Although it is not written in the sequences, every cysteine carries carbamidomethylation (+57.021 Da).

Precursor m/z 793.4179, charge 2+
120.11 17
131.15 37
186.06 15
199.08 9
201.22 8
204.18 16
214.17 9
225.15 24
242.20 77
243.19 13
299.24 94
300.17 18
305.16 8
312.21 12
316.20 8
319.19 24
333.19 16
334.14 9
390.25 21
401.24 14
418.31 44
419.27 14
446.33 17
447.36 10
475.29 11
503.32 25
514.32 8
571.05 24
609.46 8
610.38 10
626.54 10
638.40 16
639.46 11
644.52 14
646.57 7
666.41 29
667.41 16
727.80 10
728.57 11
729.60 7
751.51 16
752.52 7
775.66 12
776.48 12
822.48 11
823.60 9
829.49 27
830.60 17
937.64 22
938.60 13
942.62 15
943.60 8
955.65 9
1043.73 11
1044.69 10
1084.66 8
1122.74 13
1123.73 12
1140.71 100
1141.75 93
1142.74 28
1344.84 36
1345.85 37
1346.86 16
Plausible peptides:
1. IQGFPTLYYLAN[Deamidated]GK - 0.99
Modified residues: deamidation on N12
Calculated mass: 1584.8188 Da
Mass error: +1.5 ppm
Cleavages seen: 11 of 13
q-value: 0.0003
Taxon: Toxoplasma gondii
Ion assignments:
* 1140.71 = y10
* 299.24 = b3
* 242.20 = b2
* 418.31 = a4
* 1345.85 = y12 iso1
* 1344.84 = y12
* 666.41 = y6
* 829.49 = y7
* 503.32 = y5
* 225.15 = b2-NH3
* 319.19 = y3
* 571.05 = y10++
* 390.25 = y4
* 830.60 = y7 iso1
* 446.33 = b4
* 120.11 = F immonium
* 667.41 = y6 iso1
* 204.18 = y2
* 942.62 = y8
* 644.52 = b6 or y11++
* 1043.73 = y9
* 214.17 = a2
* 943.60 = y8 iso1

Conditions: Sample: Toxoplasma gondii. Protease used: trypsin. Note that the instrument was Orbitrap Eclipse. Fragment masses are of low resolution, good to about 0.5 m/z.